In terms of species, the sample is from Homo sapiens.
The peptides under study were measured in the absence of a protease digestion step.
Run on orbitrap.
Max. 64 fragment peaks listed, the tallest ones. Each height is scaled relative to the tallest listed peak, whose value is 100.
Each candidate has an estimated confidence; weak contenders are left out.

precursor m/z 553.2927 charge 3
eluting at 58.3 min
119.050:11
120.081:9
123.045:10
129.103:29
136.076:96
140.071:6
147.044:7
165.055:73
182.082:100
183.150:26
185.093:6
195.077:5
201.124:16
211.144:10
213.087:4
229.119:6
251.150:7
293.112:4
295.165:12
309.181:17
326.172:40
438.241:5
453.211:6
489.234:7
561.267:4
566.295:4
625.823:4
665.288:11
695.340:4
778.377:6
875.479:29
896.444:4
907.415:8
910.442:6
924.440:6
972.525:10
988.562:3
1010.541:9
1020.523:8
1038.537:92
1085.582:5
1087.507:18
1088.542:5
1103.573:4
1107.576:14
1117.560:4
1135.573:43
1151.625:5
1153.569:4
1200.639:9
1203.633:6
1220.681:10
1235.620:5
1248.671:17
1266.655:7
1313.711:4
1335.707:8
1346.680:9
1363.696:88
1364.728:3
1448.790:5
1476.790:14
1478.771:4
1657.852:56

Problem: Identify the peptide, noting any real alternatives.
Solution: KFKRAEDYPIDLY - high, 99%

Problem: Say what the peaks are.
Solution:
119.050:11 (?)
120.081:9 (F immonium)
123.045:10 (?)
129.103:29 (?)
136.076:96 (Y immonium)
140.071:6 (?)
147.044:7 (?)
165.055:73 (?)
182.082:100 (y1)
183.150:26 (int(PI-28))
185.093:6 (?)
195.077:5 (?)
201.124:16 (int(ID-28))
211.144:10 (int(PI))
213.087:4 (?)
229.119:6 (int(ID))
251.150:7 (?)
293.112:4 (?)
295.165:12 (y2)
309.181:17 (?)
326.172:40 (int(PID))
438.241:5 (b7^2+)
453.211:6 (?)
489.234:7 (int(DYPI))
561.267:4 (?)
566.295:4 (?)
625.823:4 (?)
665.288:11 (?)
695.340:4 (?)
778.377:6 (?)
875.479:29 (b7)
896.444:4 (?)
907.415:8 (?)
910.442:6 (?)
924.440:6 (?)
972.525:10 (?)
988.562:3 (?)
1010.541:9 (a8)
1020.523:8 (b8-18)
1038.537:92 (b8)
1085.582:5 (?)
1087.507:18 (?)
1088.542:5 (?)
1103.573:4 (?)
1107.576:14 (?)
1117.560:4 (b9-18)
1135.573:43 (b9)
1151.625:5 (?)
1153.569:4 (?)
1200.639:9 (?)
1203.633:6 (?)
1220.681:10 (a10)
1235.620:5 (?)
1248.671:17 (b10)
1266.655:7 (?)
1313.711:4 (?)
1335.707:8 (a11)
1346.680:9 (b11-17)
1363.696:88 (b11)
1364.728:3 (?)
1448.790:5 (a12)
1476.790:14 (b12)
1478.771:4 (?)
1657.852:56 (precursor)

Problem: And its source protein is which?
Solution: Integrin beta-1 (ITGB1, P05556), residues 134 to 146.

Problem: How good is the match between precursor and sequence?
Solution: By calculation the m/z is 553.2910, which means an error of +3.1 ppm.